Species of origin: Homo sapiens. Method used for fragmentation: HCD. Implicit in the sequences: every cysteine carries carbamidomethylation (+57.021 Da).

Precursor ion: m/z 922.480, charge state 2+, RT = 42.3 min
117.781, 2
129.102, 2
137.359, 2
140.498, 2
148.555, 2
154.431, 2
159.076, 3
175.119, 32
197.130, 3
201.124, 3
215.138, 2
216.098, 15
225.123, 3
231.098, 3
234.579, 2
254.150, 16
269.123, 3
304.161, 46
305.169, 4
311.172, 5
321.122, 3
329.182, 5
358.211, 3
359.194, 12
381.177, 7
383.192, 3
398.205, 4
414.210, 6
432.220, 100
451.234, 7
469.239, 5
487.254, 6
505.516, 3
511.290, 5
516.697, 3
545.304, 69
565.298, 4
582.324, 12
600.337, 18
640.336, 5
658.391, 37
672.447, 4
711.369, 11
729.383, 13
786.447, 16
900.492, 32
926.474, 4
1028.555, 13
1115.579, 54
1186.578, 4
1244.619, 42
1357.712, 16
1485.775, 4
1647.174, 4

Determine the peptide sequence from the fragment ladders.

The precursor at m/z 922.480, charge 2+, has a neutral mass of 1842.945 Da.

Take water plus a proton (19.018) as the start and read the y series from the C-terminus:
y1 175.119: +156.101 = R
y2 304.161: +129.042 = E
y3 432.220: +128.059 = Q
y4 545.304: +113.084 = L/I
y5 658.391: +113.087 = L/I
y6 786.447: +128.056 = Q
y7 900.492: +114.045 = N
y8 1028.555: +128.063 = Q
y9 1115.579: +87.024 = S
y10 1244.619: +129.040 = E
y11 1357.712: +113.093 = L/I
y12 1485.775: +128.063 = Q
From the last y ion to the whole peptide (MH+): 358.18 = a gap (residues unknown)

b series, N-terminal residue first, counted from a proton (1.007):
b2 159.076: +158.069 = a gap that fits A + S, or G + T (order open)
b4 359.194: +200.118 = a gap that fits L/I + S, or T + V (order open)
b5 487.254: +128.060 = Q
b6 600.337: +113.083 = L/I
b7 729.383: +129.046 = E
b ion 1186.578: +457.195 = a gap (residues unknown)

Putting the steps together: [158.069][200.118]QLESQNQLLQER. This is not a full sequence. Read L as L or I.

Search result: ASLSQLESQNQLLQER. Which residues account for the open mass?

The gap of 158.069 is AS, calculated 158.069.
The gap of 200.118 is LS, calculated 200.116.
The whole peptide comes to 1842.944 Da, against 1842.945 measured.

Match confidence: very high
Marked peaks: 175.119 (y1), 304.161 (y2), 432.220 (y3), 545.304 (y4), 658.391 (y5), 786.447 (y6), 900.492 (y7), 1028.555 (y8), 1115.579 (y9), 1244.619 (y10), 1357.712 (y11), 1485.775 (y12), 159.076 (b2), 359.194 (b4), 487.254 (b5), 600.337 (b6), 729.383 (b7), 1186.578 (b11), 414.210 (y3-H2O), 254.150 (b3-H2O), 469.239 (b5-H2O), 582.324 (b6-H2O), 711.369 (b7-H2O), 926.474 (b9-H2O), 201.124 (internal SL), 216.098 (internal SQ), 311.172 (internal LSQ-H2O), 329.182 (internal LSQ)